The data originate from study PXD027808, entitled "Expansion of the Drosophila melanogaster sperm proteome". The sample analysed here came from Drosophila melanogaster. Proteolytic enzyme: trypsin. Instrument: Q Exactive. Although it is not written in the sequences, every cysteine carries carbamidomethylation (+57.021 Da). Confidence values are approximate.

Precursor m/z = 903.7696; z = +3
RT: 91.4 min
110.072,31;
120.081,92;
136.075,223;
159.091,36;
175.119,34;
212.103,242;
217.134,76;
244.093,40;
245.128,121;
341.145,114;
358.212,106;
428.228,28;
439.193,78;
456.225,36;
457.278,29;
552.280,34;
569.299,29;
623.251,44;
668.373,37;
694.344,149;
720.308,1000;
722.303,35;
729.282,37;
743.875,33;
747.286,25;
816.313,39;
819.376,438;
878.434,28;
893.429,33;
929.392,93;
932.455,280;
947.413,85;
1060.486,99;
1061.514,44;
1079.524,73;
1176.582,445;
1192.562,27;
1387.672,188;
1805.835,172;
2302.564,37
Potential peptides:
  ENPDQYSIIYVPNPFIVPSSNCR - 99%
PTMs: only the fixed ones | Theoretical neutral mass: 2708.2905 Da | Precursor error: -1.3 ppm | Share of listed intensity explained: 88% | Bonds covered: 14 of 22 | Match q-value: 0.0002 | Protein match: Trehalase (Trehl, A1ZAE9) | Order not fixed by the main ion series: E1-N2, D4-Y6, S7-I8, P12-N13, S19-C22
Marked peaks: 120.081: immonium F | 136.075: immonium Y | 175.119: y1 | 212.103: internal-NP | 217.134: internal-PF-CO | 244.093: b2 | 245.128: internal-PF | 341.145: b3 | 358.212: internal-PFI | 456.225: internal-PNPF | 457.278: internal-PFIV | 623.251: y5 | 668.373: internal-PNPFIV | 694.344: y12++ | 720.308: y6 | 729.282: b6-H2O | 743.875: y13++ | 747.286: b6 | 816.313: b7-H2O | 819.376: y7 | 929.392: b8-H2O | 932.455: y8 | 947.413: b8 | 1060.486: b9 | 1061.514: y9-H2O | 1079.524: y9 | 1176.582: y10 | 1387.672: y12